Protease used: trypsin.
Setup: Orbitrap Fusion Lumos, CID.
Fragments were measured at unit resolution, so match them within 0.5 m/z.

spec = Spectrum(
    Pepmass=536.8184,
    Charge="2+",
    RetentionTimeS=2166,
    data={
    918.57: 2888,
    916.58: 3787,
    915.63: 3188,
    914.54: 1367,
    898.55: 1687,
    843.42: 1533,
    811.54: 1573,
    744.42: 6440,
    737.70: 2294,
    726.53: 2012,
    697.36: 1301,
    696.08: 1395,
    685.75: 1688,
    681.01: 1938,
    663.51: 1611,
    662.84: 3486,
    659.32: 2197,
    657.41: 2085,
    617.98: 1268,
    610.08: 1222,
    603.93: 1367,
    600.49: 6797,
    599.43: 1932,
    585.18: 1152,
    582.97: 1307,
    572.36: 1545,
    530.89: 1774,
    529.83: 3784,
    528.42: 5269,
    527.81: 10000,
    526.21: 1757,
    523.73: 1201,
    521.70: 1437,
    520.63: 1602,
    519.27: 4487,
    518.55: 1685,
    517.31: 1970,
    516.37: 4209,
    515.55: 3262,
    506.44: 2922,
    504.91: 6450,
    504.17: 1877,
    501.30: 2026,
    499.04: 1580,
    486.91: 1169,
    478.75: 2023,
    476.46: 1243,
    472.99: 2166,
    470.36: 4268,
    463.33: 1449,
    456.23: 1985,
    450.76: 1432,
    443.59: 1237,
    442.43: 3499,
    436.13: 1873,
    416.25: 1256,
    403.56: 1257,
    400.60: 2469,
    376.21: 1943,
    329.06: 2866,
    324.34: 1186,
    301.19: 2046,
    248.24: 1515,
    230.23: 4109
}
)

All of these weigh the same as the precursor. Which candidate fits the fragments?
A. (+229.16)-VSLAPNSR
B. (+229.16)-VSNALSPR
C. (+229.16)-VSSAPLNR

A, namely (+229.16)-VSLAPNSR. b and y ions matched in the spectrum: 11 for A, 6 for B and 6 for C.

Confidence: 99%
Assignments: 376.21 is y3, 657.41 is y6, 744.42 is y7, 416.25 is b2, 600.49 is b4, 697.36 is b5, 811.54 is b6, 898.55 is b7, 301.19 is a1, 501.30 is a3, 527.81 is prec-18^2